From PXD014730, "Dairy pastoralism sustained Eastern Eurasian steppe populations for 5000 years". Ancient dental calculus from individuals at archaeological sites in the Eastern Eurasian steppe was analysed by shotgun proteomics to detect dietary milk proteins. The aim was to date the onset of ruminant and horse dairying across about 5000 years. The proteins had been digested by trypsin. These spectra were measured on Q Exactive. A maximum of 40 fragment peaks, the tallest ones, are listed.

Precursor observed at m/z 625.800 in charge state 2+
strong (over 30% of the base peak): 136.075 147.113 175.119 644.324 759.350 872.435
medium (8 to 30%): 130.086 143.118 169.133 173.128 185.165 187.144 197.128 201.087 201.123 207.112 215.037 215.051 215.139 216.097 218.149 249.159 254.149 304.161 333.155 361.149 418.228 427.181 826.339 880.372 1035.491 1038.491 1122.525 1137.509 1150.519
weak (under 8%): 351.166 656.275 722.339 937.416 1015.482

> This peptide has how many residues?
The peptide is 12 residues long.

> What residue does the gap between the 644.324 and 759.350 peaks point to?
That is a gap of 115.026, so it matches aspartate (D) (residue mass 115.027).

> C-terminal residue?
K = lysine.

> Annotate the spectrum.
m/z 130.086: y1-NH3
m/z 136.075: imm. Y
m/z 147.113: y1
m/z 201.087: int. EA
m/z 201.123: y2-NH3
m/z 216.097: b3
m/z 218.149: y2
m/z 361.149: b4-H2O
m/z 418.228: y4
m/z 427.181: int. PEAE
m/z 644.324: y6
m/z 759.350: y7
m/z 872.435: y8
m/z 1035.491: y9

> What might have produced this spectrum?
GGTYLDPEAEAK (confidence 99%)